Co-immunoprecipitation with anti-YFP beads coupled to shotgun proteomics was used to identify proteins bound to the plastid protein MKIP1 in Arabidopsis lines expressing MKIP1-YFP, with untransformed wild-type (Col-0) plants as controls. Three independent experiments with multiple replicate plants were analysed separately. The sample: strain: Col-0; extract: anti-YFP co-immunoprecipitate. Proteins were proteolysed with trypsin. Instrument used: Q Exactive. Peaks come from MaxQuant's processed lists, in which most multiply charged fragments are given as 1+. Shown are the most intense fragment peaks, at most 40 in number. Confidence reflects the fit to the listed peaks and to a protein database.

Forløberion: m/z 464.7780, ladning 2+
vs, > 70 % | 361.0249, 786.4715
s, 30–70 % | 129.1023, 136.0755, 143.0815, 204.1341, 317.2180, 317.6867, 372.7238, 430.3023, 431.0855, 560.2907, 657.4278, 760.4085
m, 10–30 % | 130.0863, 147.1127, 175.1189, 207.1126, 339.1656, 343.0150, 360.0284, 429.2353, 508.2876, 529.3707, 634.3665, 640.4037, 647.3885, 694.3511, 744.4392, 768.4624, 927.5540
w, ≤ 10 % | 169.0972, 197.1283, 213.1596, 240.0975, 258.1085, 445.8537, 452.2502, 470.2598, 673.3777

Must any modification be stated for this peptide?
No, none to report.

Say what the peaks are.
786.47	y7
204.13	y2
317.22	y3
430.30	y4
143.08	b2
657.43	y6
129.10	y1-H2O
529.37	y5
640.40	y6-NH3
147.11	y1
130.09	y1-NH3
768.46	y7-H2O
470.26	int EQVL

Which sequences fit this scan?
AAEQVLIGK (very strong)